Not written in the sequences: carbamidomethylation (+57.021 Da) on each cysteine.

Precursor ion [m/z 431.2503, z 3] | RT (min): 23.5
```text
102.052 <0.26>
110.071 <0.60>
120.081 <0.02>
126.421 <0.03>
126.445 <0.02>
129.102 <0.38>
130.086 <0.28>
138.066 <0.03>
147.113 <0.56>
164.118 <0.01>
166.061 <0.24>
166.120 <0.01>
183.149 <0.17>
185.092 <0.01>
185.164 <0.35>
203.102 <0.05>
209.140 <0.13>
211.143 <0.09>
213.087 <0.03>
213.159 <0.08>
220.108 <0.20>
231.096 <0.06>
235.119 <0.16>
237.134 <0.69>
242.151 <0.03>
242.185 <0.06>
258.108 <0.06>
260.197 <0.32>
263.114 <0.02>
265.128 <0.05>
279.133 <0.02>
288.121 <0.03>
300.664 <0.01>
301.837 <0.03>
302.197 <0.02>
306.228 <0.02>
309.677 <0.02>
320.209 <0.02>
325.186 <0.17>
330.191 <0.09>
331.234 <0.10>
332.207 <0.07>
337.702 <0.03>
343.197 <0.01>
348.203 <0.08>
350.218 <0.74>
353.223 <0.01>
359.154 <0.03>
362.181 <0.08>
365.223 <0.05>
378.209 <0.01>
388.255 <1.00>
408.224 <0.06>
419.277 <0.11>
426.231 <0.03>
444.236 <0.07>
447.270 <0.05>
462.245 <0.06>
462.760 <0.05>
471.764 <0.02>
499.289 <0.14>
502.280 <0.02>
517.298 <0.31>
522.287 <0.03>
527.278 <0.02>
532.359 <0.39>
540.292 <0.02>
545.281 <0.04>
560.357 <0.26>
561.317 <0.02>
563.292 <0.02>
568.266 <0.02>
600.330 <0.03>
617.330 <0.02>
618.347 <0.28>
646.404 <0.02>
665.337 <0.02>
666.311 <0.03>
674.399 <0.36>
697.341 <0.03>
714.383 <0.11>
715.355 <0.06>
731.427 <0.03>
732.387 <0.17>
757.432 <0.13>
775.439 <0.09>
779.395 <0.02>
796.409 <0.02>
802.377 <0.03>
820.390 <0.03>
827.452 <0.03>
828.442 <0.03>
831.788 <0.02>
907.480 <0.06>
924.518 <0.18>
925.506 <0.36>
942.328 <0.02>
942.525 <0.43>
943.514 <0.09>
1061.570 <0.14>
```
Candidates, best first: {"IVHPLNTEGALK": "99%"}
Error: -0.4 ppm
Backbone bonds with an ion: 10 of 11
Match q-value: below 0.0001
Protein match: Large ribosomal subunit protein uL23 N-terminal domain-containing protein (SMACR_07091, A0A8S8ZJ41)
Protein positions: 76-87
Organism: Sordaria macrospora
Precursor neutral mass: 1290.729 Da
Peptide ends: one end was not made by the enzyme
Identified fragments: 147.113 [y(1)], 260.197 [y(2)], 331.234 [y(3)], 166.120 [y(3)++], 388.255 [y(4)], 517.298 [y(5)], 618.347 [y(6)], 309.677 [y(6)++], 732.387 [y(7)], 942.525 [y(9)], 471.764 [y(9)++], 540.292 [y(10)++], 213.159 [b(2)], 350.218 [b(3)], 447.270 [b(4)], 560.357 [b(5)], 674.399 [b(6)], 337.702 [b(6)++], 775.439 [b(7)], 129.102 [y(1)-H2O], 130.086 [y(1)-NH3], 242.185 [y(2)-H2O], 499.289 [y(5)-H2O], 600.330 [y(6)-H2O], 714.383 [y(7)-H2O], 715.355 [y(7)-NH3], 828.442 [y(8)-NH3], 924.518 [y(9)-H2O], 925.506 [y(9)-NH3], 462.760 [y(9)-H2O++], 1061.570 [y(10)-H2O], 332.207 [b(3)-H2O], 757.432 [b(7)-H2O], 444.236 [b(8)-NH3++], 185.164 [a(2)], 419.277 [a(4)], 532.359 [a(5)], 646.404 [a(6)], 183.149 [int. PL-CO], 203.102 [int. TE-CO], 209.140 [int. VH-CO], 211.143 [int. PL], 213.087 [int. TE-H2O], 231.096 [int. TE], 235.119 [int. HP], 237.134 [int. VH], 242.151 [int. GAL], 258.108 [int. EGA], 288.121 [int. TEG], 325.186 [int. PLN], 348.203 [int. HPL], 359.154 [int. TEGA], 462.245 [int. HPLN], 110.071 [H immonium]

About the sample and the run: Species sampled: Sordaria macrospora. Sample conditions: strain: R19027 (wild type); genotype: wild type; genome: PRJNA391581; material: mycelium; time: 7 days; medium: BMM liquid medium; method: trypsin digestion, pH 8. Peptides were produced with trypsin as the protease.